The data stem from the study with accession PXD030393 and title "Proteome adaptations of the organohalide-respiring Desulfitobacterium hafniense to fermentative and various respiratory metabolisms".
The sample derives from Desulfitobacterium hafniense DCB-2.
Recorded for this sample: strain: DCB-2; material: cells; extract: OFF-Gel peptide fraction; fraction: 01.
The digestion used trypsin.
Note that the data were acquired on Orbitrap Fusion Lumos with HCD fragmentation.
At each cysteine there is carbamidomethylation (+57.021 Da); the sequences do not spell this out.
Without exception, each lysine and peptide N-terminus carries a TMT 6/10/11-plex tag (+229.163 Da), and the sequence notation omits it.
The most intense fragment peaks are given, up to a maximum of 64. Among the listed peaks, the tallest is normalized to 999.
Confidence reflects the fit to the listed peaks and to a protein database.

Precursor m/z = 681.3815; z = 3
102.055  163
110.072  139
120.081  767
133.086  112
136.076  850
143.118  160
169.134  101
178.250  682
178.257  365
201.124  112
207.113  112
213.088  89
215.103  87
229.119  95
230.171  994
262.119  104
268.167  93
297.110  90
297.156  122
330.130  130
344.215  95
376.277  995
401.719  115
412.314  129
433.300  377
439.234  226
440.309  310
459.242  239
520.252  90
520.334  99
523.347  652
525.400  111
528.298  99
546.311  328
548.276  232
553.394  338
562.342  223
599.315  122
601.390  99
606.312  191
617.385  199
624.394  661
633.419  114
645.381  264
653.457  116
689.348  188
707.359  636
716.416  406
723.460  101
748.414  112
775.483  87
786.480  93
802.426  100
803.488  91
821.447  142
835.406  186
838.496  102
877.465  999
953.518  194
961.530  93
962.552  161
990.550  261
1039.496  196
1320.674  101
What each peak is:
376.28 → y1
523.35 → y2
624.39 → y3
723.46 → y4
838.50 → y5
953.52 → y6
344.22 → b1
459.24 → b2
606.31 → b3
707.36 → b4
877.47 → b6
990.55 → b7
689.35 → b4-18
802.43 → b5-18
962.55 → a7
330.13 → int. VDD
120.08 → immonium F
230.17 → intact tag
Proposed peptides:
  NDFTIGIVDDVTFK - confident
PTMs: only the fixed ones; Theoretical neutral mass: 2041.1138 Da; Precursor mass error: +4.4 ppm; Intensity explained: 47%; Bond coverage: 12 of 13; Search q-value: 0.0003; Taxon: Desulfitobacterium hafniense; Measured neutral mass: 2041.123 Da